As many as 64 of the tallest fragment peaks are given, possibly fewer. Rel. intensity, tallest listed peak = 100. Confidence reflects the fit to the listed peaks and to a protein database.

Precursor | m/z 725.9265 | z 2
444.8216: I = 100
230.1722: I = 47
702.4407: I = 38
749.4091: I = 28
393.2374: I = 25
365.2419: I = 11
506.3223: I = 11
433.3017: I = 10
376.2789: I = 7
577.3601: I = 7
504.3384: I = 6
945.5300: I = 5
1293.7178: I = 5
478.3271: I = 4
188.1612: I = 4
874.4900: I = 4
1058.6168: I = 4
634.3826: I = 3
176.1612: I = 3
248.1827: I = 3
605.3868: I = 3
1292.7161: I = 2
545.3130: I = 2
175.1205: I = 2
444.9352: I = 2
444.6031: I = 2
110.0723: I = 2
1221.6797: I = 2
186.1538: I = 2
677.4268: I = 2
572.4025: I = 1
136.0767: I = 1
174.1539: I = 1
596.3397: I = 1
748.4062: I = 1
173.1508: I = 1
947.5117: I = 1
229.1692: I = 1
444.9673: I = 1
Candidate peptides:
#1 (tmt)-YIAGDPTAGK(tmt) | near certain
Elemental formula: C60[13C]8H109N13[15N]2O19
Fragment ions:
- immonium Y, 136.0767
- cleaved tag, 230.1722
- a1, 365.2419
- y1, 376.2789
- b1, 393.2374
- y2, 433.3017
- a2, 478.3271
- y3, 504.3384
- b2, 506.3223
- b3, 577.3601
- y4, 605.3868
- b4, 634.3826
- y5, 702.4407
- b5, 749.4091
- y7, 874.4900
- y8, 945.5300
- b7, 947.5117
- y9, 1058.6168

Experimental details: TMT-labelled peptides; LC-MS/MS with Top10 HCD, isolation window 2, stepped collision energy 45, 60 min gradient. The enzyme used for digestion was trypsin. Tandem mass spectra were obtained by HCD.